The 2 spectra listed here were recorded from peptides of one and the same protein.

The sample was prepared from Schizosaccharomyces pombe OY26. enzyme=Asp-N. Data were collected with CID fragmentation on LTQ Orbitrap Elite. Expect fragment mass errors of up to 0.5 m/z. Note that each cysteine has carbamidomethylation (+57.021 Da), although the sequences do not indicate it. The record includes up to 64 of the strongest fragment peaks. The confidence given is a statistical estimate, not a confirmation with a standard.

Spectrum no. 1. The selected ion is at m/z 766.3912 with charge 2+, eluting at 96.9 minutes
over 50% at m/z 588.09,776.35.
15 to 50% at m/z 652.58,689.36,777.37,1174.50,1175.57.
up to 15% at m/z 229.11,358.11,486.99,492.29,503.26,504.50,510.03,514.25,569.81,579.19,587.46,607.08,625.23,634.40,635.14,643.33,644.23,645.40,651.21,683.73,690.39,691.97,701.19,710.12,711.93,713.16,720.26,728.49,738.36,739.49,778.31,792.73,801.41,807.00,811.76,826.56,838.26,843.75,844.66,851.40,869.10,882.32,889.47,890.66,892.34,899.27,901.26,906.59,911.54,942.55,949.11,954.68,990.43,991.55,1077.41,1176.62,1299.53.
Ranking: {"DIEPSTISWNRTL": "confident"}
Peaks accounted for: y(4)+ at 503.26, y(5)+ at 689.36, y(6)+ at 776.35, y(7)+ at 889.47, y(8)+ at 990.43, y(10)+ at 1174.50, y(10)++ at 588.09, y(11)++ at 652.58, b(2)+ at 229.11, b(3)+ at 358.11, b(6)+ at 643.33, b(11)+ at 1299.53, b(6)-H2O+ at 625.23, b(7)-H2O+ at 738.36, a(5)+ at 514.25, y(5)+ isotope at 690.39, y(6)+ isotope at 777.37, y(8)+ isotope at 991.55, y(10)+ isotope at 1175.57

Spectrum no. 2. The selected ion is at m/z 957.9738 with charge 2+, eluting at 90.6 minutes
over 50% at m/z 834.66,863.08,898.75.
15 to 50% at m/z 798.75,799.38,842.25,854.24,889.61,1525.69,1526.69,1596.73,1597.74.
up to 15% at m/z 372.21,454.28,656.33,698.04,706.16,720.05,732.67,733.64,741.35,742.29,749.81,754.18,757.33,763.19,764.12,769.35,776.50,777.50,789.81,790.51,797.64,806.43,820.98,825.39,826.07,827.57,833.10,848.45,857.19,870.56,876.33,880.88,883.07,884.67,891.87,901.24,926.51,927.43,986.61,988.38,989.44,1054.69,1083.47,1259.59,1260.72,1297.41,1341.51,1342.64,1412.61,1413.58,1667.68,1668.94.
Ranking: {"DSPNEISAIREEALAAGAT": "confident"}
Peaks accounted for: y(10)+ at 988.38, y(13)+ at 1259.59, b(6)+ at 656.33, b(9)+ at 927.43, b(10)+ at 1083.47, b(12)+ at 1341.51, b(13)+ at 1412.61, b(14)+ at 1525.69, b(15)+ at 1596.73, b(16)+ at 1667.68, b(16)++ at 834.66, b(17)++ at 863.08, b(18)++ at 898.75, y(5)-H2O+ at 372.21, b(18)-H2O++ at 889.61, y(16)-H2O++ or b(15)++ at 799.38, y(10)+ isotope at 989.44, y(13)+ isotope at 1260.72, b(12)+ isotope at 1342.64, b(13)+ isotope at 1413.58, b(14)+ isotope at 1526.69

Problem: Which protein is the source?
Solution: C-1-tetrahydrofolate synthase, cytoplasmic (SPBC839.16, Q8WZJ7).

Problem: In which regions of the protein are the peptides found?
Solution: DIEPSTISWNRTL (515-527), DSPNEISAIREEALAAGAT (764-782).

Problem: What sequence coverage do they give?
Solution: Covered residues: 32/937 (3%).